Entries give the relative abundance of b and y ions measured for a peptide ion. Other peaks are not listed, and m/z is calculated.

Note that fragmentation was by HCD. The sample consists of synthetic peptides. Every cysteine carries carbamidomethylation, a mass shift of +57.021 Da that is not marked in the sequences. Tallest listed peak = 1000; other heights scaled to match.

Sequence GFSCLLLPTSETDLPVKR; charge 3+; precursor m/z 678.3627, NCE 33
175.119=127 (y1)
205.097=192 (b2)
250.171=22 (y4^2+)
292.129=63 (b3)
303.214=24 (y2)
306.713=17 (y5^2+)
402.282=13 (y3)
414.751=20 (y7^2+)
452.160=16 (b4)
499.335=284 (y4)
522.788=79 (y9^2+)
565.244=32 (b5)
573.312=76 (y10^2+)
612.419=302 (y5)
621.838=1000 (y11^2+)
678.380=379 (y12^2+)
727.446=107 (y6)
734.922=40 (y13^2+)
791.464=21 (y14^2+)
828.494=192 (y7)
957.536=89 (y8)
989.512=6 (b9)
1044.568=222 (y9)
1145.616=146 (y10)
1242.669=381 (y11)
1355.753=40 (y12)
1468.837=18 (y13)

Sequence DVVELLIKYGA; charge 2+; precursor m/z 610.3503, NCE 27
147.076=186 (y2)
215.103=962 (b2)
310.140=374 (y3)
314.171=576 (b3)
332.705=14 (y6^2+)
389.247=48 (y7^2+)
438.235=835 (y4)
443.214=671 (b4)
453.768=27 (y8^2+)
455.784=34 (b8^2+)
503.303=235 (y9^2+)
551.319=1000 (y5)
556.298=606 (b5)
565.826=17 (b10^2+)
664.403=862 (y6)
669.382=565 (b6)
777.487=713 (y7)
782.466=218 (b7)
906.529=652 (y8)
910.561=22 (b8)
1005.598=253 (y9)
1073.624=95 (b9)
1130.646=20 (b10)

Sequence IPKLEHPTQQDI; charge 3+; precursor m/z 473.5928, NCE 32
132.102=1000 (y1)
211.144=186 (b2)
247.129=390 (y2)
339.239=197 (b3)
408.242=72 (b7^2+)
452.323=80 (b4)
458.766=183 (b8^2+)
522.795=399 (b9^2+)
581.366=93 (b5)
586.825=142 (b10^2+)
644.338=286 (b11^2+)
718.425=522 (b6)
916.525=81 (b8)
1044.584=70 (b9)

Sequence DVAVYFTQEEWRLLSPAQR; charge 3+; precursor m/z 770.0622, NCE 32
175.119=31 (y1)
215.103=255 (b2)
286.140=342 (b3)
385.208=59 (b4)
470.788=8 (y8^2+)
471.267=37 (y4)
548.271=12 (b5)
558.299=50 (y5)
563.828=66 (y9^2+)
628.349=38 (y10^2+)
671.383=16 (y6)
692.870=12 (y11^2+)
756.900=65 (y12^2+)
784.468=20 (y7)
807.423=231 (y13^2+)
880.958=407 (y14^2+)
962.489=1000 (y15^2+)
1012.023=269 (y16^2+)
1047.542=258 (y17^2+)

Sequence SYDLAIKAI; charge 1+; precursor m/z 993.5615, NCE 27
331.234=448 (y3)
366.130=373 (b3)
444.318=217 (y4)
479.214=204 (b4)
550.251=1000 (b5)
663.335=324 (b6)
862.467=620 (b8)

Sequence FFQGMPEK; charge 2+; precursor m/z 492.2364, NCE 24
147.113=46 (y1)
295.144=305 (b2)
345.168=82 (y6^2+)
373.208=377 (y3)
418.702=146 (y7^2+)
423.203=75 (b3)
480.224=26 (b4)
504.249=43 (y4)
561.270=544 (y5)
611.265=23 (b5)
689.329=1000 (y6)
708.317=3 (b6)
836.397=294 (y7)

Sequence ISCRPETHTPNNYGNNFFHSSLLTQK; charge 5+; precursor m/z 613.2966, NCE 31
147.113=351 (y1)
201.123=267 (b2)
275.171=137 (y2)
376.219=219 (y3)
457.259=170 (y8^2+)
469.886=55 (b12^3+)
489.303=96 (y4)
491.232=75 (b8^2+)
530.793=130 (y9^2+)
541.756=275 (b9^2+)
604.327=226 (y10^2+)
647.304=522 (b11^2+)
660.990=106 (y17^3+)
661.349=319 (y11^2+)
704.325=1000 (b12^2+)
718.370=350 (y12^2+)
746.881=913 (y13^2+)
776.451=297 (y7)
828.412=152 (y14^2+)
913.510=288 (y8)
981.457=94 (b8)
990.982=87 (y17^2+)
1060.579=144 (y9)
1082.505=214 (b9)

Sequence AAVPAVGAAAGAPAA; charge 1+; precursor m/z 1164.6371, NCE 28
242.150=35 (b3)
258.145=301 (y3)
329.182=62 (y4)
339.203=69 (b4)
410.240=238 (b5)
509.308=234 (b6)
528.278=78 (y7)
566.330=164 (b7)
637.367=398 (b8)
656.336=46 (y9)
708.404=513 (b9)
755.405=28 (y10)
779.441=353 (b10)
836.462=458 (b11)
907.500=1000 (b12)
923.495=281 (y12)
1004.552=39 (b13)
1022.563=24 (y13)
1075.589=23 (b14)

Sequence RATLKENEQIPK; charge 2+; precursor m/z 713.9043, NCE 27
147.113=40 (y1)
244.166=1000 (y2)
357.250=66 (y3)
442.277=40 (b4)
485.308=36 (y4)
535.783=137 (b9^2+)
592.325=450 (b10^2+)
640.852=38 (b11^2+)
699.415=48 (b6)
728.394=28 (y6)
813.458=46 (b7)
942.500=80 (b8)
1070.559=125 (b9)
1183.643=856 (b10)

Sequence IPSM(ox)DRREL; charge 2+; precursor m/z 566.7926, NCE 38
132.102=71 (y1)
211.144=195 (b2)
287.177=845 (y4^2+)
298.176=78 (b3)
344.690=192 (y5^2+)
417.246=178 (y3)
501.245=186 (b8^2+)
510.251=1000 (y8^2+)
560.238=113 (b5)
573.347=782 (y4)

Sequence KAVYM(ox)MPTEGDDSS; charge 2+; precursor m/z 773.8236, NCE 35
106.050=198 (y1)
193.082=566 (y2)
200.139=159 (b2)
299.208=441 (b3)
462.271=233 (b4)
609.307=274 (b5)
740.347=1000 (b6)
807.300=261 (y8)
938.447=256 (b8)
1067.490=131 (b9)
1239.538=103 (b11)